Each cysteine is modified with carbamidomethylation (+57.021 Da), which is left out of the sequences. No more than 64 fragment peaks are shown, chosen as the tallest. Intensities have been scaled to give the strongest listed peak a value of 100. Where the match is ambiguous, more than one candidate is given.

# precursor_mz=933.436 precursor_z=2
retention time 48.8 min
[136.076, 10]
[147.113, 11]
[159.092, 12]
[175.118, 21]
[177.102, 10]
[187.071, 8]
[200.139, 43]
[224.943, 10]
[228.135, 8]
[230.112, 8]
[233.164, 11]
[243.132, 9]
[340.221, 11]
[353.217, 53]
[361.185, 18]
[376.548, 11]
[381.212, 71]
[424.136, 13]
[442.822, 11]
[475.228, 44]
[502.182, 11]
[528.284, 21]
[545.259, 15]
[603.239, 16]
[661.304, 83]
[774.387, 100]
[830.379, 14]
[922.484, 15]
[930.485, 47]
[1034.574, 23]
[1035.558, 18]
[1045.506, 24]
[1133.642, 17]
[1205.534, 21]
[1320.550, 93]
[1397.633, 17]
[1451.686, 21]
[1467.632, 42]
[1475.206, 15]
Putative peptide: QGVLFDCDGVLWNGER picked at isotope +1
Match probability: 0.90
Theoretical neutral mass: 1863.8574 Da
Share of listed intensity explained: 60%
Labelled peaks: 159.09 is W immonium | 175.12 is y1 | 187.07 is internal-GE | 361.19 is y3 | 381.21 is b4-NH3 | 475.23 is y4 | 528.28 is b5-NH3 | 661.30 is y5 | 774.39 is y6 | 930.49 is y8 | 1045.51 is y9 | 1205.53 is y10 | 1320.55 is y11 | 1467.63 is y12

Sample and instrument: The origin of the sample is Homo sapiens. The sample: run type: fraction series; strain: Hep3B; material: cells; health: hepatocellular carcinoma; method: Q Exactive, data-dependent LC-MS/MS; fraction: fraction 8. Fragmentation mode: HCD.